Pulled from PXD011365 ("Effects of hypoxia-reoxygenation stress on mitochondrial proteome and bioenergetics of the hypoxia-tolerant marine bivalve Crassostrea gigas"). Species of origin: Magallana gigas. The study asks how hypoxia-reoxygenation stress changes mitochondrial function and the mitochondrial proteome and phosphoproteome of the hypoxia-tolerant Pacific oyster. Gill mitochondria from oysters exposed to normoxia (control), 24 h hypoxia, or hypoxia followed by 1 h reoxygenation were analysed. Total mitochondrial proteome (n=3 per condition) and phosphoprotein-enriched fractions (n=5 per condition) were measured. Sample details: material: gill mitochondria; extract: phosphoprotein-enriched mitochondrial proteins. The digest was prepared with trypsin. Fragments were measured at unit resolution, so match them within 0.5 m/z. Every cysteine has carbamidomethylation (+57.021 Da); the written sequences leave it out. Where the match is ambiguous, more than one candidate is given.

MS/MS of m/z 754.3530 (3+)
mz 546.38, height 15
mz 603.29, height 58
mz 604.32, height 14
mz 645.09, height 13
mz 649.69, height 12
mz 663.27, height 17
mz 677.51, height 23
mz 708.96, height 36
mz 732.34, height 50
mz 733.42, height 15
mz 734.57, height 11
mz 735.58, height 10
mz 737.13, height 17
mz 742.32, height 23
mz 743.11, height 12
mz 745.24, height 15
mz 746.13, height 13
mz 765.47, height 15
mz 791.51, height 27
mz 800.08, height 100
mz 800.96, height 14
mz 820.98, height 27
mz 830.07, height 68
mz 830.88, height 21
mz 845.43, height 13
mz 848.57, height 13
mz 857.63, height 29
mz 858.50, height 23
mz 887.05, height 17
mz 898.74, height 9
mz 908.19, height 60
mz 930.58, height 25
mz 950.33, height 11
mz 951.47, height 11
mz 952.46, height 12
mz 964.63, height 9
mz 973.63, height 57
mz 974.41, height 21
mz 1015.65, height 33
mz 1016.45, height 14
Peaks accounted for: y(6) 546.38; y(7) 603.29; y(7) isotope 604.32; y(13)^2 645.09; b(6) 663.27; b(13)^2 708.96; y(8) 732.34; y(8) isotope 733.42; b(7)-H2O or y(15)-H2O^2 742.32; b(14)^2 765.47; y(16)^2 800.08; b(15)-H2O^2 820.98; b(15)^2 830.07; y(9) 845.43; y(17)^2 857.63; b(17)^2 887.05; y(18)^2 908.19; b(18)^2 930.58; y(19)^2 973.63; b(20)^2 1015.65
Leading candidate: DSIMTDPGREGQELEGGSGIGR (99%)
Modified residues: none
Calculated mass: 2260.0390 Da
Explained intensity: 70%
Bonds covered: 12 of 21